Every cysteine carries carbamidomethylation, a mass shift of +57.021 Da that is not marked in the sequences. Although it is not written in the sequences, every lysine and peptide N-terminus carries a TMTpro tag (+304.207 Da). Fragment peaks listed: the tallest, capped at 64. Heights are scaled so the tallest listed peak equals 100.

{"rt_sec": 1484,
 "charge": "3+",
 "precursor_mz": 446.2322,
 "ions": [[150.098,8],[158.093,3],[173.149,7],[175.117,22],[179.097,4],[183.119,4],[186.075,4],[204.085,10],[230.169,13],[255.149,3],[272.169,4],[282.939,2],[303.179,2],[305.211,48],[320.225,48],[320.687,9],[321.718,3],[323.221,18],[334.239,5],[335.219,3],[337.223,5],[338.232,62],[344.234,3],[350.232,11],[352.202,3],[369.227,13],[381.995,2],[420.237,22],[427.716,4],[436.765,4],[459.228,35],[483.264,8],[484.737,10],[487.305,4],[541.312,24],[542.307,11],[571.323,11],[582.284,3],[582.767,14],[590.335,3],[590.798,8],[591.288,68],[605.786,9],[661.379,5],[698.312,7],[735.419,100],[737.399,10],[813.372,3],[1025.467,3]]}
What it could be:
1) DYDRNPPR, secure, 99%
Modified residues: only the fixed ones; Elemental formula: C51[13C]7H90N16[15N]2O18; Share of listed intensity explained: 23%; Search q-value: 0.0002; Residues whose order the peaks leave open: Y2-R4
Peak labels: 158.093 y1-NH3; 175.117 y1; 272.169 y2; 305.211 tag ion; 420.237 b1; 427.716 b4²⁺; 459.228 y7²⁺; 483.264 y4; 484.737 b5²⁺

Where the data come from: Species in the dataset: Homo sapiens and Bos taurus. Conditions of this sample: strain: Expi293; material: cell line tryptic peptides; treatment: Tris quench. Proteins were proteolysed with trypsin. Spectra were recorded on Orbitrap Ascend using HCD fragmentation.